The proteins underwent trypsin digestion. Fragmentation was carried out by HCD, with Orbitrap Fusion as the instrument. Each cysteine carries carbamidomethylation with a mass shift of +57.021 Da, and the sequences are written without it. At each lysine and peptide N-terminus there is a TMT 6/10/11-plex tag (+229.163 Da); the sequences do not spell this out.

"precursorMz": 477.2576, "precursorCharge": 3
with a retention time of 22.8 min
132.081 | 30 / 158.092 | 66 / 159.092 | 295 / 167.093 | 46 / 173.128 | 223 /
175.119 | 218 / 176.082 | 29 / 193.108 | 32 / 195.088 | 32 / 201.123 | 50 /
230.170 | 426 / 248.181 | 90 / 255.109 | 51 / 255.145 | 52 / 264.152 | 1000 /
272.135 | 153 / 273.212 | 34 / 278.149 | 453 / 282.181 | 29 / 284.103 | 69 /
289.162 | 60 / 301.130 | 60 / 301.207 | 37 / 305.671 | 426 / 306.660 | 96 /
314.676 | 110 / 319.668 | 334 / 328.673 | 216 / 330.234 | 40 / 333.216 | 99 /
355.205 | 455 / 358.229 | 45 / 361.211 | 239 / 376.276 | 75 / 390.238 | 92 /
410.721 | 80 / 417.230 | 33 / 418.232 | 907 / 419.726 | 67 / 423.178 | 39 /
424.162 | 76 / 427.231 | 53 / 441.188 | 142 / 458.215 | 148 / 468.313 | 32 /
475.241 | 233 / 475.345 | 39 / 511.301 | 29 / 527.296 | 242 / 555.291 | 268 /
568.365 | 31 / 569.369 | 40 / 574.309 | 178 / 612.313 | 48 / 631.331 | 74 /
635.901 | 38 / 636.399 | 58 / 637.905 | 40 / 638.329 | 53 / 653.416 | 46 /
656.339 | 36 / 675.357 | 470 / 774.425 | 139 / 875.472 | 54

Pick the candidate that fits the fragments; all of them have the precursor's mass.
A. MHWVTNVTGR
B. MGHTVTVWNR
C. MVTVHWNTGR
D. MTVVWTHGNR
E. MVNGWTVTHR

B = MGHTVTVWNR.

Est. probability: 99%
Annotated peaks: y1 = 175.119; y2 = 289.162; y3 = 475.241; y4 = 574.309; y5 = 675.357; y6 = 774.425; y7 = 875.472; b1 = 361.211; b2 = 418.232; b3 = 555.291; b3++ = 278.149; b4 = 656.339; b4++ = 328.673; y1-NH3 = 158.092; y2-NH3 = 272.135; y3-NH3 = 458.215; b4-H2O = 638.329; b4-H2O++ = 319.668; b6-H2O++ = 419.726; a1 = 333.216; a2 = 390.238; a3 = 527.296; int. GH-CO = 167.093; int. TV-CO = 173.128; int. GH = 195.088; int. TV = 201.123; int. WN = 301.130; imm. W = 159.092; whole tag = 230.170